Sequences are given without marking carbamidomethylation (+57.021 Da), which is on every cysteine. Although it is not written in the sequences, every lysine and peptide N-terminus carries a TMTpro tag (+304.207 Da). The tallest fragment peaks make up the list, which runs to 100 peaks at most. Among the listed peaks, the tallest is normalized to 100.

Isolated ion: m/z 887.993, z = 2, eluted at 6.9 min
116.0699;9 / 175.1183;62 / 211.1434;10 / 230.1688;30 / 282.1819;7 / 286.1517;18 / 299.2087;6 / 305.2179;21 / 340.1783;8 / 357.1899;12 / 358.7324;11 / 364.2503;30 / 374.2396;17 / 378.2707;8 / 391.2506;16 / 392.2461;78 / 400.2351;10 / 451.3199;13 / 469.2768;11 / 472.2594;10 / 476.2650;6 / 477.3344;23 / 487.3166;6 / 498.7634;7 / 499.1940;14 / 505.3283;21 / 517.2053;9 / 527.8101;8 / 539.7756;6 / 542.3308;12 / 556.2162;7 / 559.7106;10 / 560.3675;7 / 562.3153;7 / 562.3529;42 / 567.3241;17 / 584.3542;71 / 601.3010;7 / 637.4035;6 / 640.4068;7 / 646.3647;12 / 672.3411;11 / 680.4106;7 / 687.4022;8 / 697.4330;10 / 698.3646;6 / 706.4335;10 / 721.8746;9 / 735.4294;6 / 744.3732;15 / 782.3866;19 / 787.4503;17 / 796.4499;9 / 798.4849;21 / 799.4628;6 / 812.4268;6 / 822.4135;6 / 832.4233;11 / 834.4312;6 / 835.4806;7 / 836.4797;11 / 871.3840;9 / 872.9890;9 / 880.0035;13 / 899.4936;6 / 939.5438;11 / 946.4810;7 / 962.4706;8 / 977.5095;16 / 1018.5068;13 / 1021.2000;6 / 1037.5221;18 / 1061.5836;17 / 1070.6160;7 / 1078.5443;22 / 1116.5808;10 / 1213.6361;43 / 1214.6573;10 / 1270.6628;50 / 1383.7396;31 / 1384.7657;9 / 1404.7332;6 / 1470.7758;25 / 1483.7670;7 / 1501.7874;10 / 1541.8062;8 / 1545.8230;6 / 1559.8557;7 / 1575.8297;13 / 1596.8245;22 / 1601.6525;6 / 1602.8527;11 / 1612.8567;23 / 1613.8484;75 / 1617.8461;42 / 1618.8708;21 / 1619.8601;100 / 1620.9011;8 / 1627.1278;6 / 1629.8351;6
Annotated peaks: y1 = 175.1183, int. PLA = 282.1819, y2-NH3 = 286.1517, y3-NH3 = 357.1899, a1 = 364.2503, b1 = 392.2461, a2 = 477.3344, b2-H2O = 487.3166, b2 = 505.3283, int. PGTCT = 517.2053, b3 = 562.3529, y5-NH3 = 567.3241, y5 = 584.3542, y6-NH3 = 680.4106, y6 = 697.4330, y7 = 798.4849, b6-H2O = 799.4628, b7 = 977.5095, b8 = 1078.5443, y10 = 1116.5808, y11 = 1213.6361, y12 = 1270.6628, y13 = 1383.7396
Peptide matches:
  SLGPGTCTLPLAQR [very high]
Chemical formula: C70[13C]7H132N20[15N]2O23S
Theoretical neutral mass: 1773.9732 Da
Explained intensity: 38%
Backbone bonds with an ion: 8 of 13
Species: Homo sapiens
Neutral mass: 1773.971 Da
Order not shown by the fragments: G5-C7, P10-Q13

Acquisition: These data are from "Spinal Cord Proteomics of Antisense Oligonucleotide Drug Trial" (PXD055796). Material from Homo sapiens was analysed. Sample details: run type: fraction series; material: spinal cord tissue; extract: high-pH reversed-phase peptide fraction; fraction: 05. Protease used: trypsin. Measured on Orbitrap Astral (HCD).